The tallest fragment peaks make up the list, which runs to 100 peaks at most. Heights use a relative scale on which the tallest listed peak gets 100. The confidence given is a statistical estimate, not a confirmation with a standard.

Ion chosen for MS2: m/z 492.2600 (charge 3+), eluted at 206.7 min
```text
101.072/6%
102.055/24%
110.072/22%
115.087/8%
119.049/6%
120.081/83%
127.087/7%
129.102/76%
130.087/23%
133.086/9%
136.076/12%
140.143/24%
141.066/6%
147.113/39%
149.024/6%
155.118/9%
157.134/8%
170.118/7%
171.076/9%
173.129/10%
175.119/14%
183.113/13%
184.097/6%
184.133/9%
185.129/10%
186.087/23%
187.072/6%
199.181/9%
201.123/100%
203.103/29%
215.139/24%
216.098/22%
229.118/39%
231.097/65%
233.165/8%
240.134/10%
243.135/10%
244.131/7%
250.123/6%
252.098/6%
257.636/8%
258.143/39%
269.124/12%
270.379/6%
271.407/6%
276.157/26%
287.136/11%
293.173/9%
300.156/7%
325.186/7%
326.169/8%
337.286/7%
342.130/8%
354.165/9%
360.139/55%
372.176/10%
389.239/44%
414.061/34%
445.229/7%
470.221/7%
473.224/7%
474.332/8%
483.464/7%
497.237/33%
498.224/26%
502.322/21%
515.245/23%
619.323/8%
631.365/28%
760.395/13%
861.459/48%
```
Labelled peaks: 147.113 y1, 276.157 y2, 389.239 y3, 502.322 y4, 631.365 y5, 861.459 y7, 229.118 b2, 300.156 b3, 515.245 b5, 129.102 y1-H2O, 130.087 y1-NH3, 258.143 y2-H2O, 497.237 b5-H2O, 498.224 b5-NH3, 201.123 a2, 269.124 int. ANT-H2O, 287.136 int. ANT, 342.130 int. TEE-H2O, 354.165 int. EEI-H2O, 360.139 int. TEE, 372.176 int. EEI, 473.224 int. TEEI, 102.055 Imm-E
Call: N[Deamidated]LANTVTEEILEK, probability 0.99
Formula: C63H107N15O25
Mass error: +1.3 ppm
Matched intensity: 53%
From protein: Heterogeneous nuclear ribonucleoprotein Q (SYNCRIP, O60506)
Protein positions: 344-356
Species: Homo sapiens
Neutral mass: 1473.758 Da

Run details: The sample analysed here came from Homo sapiens. Recorded for this sample: material: fibroblast cells; treatment: interleukin 1-beta; extract: nuclear protein fraction; method: data-dependent LC-MS/MS, Q Exactive, label-free. For digestion, trypsin was used. Note that fragmentation was by HCD.